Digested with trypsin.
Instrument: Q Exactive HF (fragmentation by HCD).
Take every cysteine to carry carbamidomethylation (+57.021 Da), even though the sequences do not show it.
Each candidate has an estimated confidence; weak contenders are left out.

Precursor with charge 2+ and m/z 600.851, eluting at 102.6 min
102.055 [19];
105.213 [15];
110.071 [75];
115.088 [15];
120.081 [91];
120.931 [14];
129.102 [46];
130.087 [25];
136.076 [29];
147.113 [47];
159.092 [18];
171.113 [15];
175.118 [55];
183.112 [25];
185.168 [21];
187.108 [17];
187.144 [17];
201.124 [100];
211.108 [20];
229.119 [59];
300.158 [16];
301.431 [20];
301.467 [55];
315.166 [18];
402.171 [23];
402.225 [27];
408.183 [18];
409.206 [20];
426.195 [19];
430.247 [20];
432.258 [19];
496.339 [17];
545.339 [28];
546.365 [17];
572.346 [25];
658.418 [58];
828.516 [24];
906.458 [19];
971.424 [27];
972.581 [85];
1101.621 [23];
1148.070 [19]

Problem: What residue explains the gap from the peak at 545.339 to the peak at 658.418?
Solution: The peaks are 113.079 apart, matching leucine or isoleucine (L/I) with residue mass 113.084.

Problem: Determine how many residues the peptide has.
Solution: 12 residues.

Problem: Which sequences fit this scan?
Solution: VEGSGLLLGSLR, probability 0.99

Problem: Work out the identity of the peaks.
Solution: 175.118 [y1] | 432.258 [y4] | 545.339 [y5] | 658.418 [y6] | 828.516 [y8] | 972.581 [y10] | 1101.621 [y11] | 229.119 [b2] | 211.108 [b2-18] | 201.124 [a2] | 315.166 [int GSGL] | 102.055 [immonium E]

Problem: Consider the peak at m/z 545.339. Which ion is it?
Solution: The identity of the m/z 545.339 peak is y5: the last 5 residues (LGSLR), charge 1+.

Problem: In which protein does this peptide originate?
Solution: protein-glutamine gamma-glutamyltransferase (A0A8D1DZG0), residues 690 to 701 (not unique: other genes encoding it, 5).

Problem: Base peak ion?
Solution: m/z: 201.124 | Ion: a2 | Description: the first 2 residues (VE), charge 1+, minus CO

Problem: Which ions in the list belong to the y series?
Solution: y1, y4, y5, y6, y8, y10 and y11.